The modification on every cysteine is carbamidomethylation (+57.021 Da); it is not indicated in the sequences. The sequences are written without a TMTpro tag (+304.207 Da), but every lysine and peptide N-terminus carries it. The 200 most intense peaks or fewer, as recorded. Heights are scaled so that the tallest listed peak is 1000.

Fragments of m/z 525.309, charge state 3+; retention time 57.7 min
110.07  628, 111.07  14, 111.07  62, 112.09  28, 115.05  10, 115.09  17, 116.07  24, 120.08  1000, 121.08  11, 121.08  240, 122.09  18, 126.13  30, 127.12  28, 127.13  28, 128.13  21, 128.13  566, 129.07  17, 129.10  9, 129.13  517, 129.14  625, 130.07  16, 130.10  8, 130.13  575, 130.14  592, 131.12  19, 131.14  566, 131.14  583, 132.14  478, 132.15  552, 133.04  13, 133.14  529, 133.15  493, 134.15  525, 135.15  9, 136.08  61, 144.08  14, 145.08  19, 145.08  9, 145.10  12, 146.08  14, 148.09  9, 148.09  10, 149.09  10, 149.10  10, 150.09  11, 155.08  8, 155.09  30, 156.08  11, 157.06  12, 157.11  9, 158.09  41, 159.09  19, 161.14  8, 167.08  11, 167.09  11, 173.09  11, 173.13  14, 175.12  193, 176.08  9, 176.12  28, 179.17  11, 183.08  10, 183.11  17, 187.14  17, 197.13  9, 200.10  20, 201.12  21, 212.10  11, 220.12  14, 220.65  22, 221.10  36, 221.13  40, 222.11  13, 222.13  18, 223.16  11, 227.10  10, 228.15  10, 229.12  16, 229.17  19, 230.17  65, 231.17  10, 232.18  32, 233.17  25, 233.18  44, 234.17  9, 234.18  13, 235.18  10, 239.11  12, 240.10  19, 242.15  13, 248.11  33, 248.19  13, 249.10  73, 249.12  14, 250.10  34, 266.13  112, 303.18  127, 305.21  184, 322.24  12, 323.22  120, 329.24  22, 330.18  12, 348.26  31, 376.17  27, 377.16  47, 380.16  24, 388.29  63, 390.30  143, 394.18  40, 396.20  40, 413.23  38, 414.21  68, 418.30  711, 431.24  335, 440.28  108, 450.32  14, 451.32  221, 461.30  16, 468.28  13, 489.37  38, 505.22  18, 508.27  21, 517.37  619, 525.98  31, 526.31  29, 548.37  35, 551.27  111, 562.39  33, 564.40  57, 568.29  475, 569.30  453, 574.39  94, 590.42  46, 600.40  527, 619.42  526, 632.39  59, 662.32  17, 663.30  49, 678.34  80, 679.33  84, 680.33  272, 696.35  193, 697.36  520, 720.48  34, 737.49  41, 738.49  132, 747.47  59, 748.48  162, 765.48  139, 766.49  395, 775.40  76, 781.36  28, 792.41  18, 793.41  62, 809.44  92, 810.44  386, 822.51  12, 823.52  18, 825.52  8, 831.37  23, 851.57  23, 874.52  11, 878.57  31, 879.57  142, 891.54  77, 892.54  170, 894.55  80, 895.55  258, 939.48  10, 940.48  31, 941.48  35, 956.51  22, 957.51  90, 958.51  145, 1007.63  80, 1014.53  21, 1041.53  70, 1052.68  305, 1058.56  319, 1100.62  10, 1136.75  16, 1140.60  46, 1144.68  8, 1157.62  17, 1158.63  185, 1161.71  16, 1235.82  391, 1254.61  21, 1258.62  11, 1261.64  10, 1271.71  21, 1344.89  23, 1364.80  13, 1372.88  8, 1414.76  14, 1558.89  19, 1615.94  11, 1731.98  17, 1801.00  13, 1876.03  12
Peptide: LVTFLQHQQR
Posterior probability: 0.99
Chemical formula: C65[13C]7H117N19[15N]2O18; Theoretical neutral mass: 1572.9061 Da; Share of listed intensity explained: 62%; Cleavages seen: 9 of 9; From protein: 1-phosphatidylinositol 4,5-bisphosphate phosphodiesterase delta-1 (Plcd1, P10688); Protein positions: 233-242; Protein's organism: Rattus norvegicus; Precursor neutral mass: 1572.905 Da; Order not fixed by the main ion series: none
Peak annotations:
  110.07 imm(H)
  111.07 imm(H) M+1
  112.09 imm(R-17)
  120.08 imm(F)
  121.08 imm(F) M+1
  122.09 imm(F) M+2
  126.13 tag reporter
  127.12 tag reporter
  127.13 tag reporter
  128.13 tag reporter
  128.13 tag reporter
  129.13 tag reporter
  129.14 tag reporter
  130.13 tag reporter
  130.14 tag reporter
  131.14 tag reporter
  131.14 tag reporter
  132.14 tag reporter
  132.15 tag reporter
  133.14 tag reporter
  133.15 tag reporter
  134.15 tag reporter
  135.15 tag reporter
  157.11 y1-18
  158.09 y1-17
  173.13 internal VT-28
  175.12 y1
  176.12 y1 M+1
  183.11 internal VT-18
  201.12 internal VT
  221.13 internal TF-28
  242.15 internal LQ
  249.12 internal TF
  266.13 internal QH
  303.18 y2
  305.21 intact tag
  390.30 a1
  394.18 internal QHQ
  413.23 y3-18
  414.21 y3-17
  418.30 b1
  431.24 y3
  489.37 a2
  517.37 b2
  551.27 y4-17
  568.29 y4
  590.42 a3
  600.40 b3-18
  679.33 y5-17
  696.35 y5
  737.49 a4
  747.47 b4-18
  765.48 b4
  792.41 y6-17
  809.44 y6
  878.57 b5
  939.48 y7-17
  956.51 y7

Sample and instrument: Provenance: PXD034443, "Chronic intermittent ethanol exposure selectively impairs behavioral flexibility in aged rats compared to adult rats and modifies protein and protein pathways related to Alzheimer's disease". The material is from Rattus norvegicus. Experimental condition: material: hippocampus; time: aged (70 weeks old at start); tmt mix: ethanol gavage and water gavage rats; fraction: 22. Digestion was done with trypsin. Mass spectrometer: Q Exactive HF.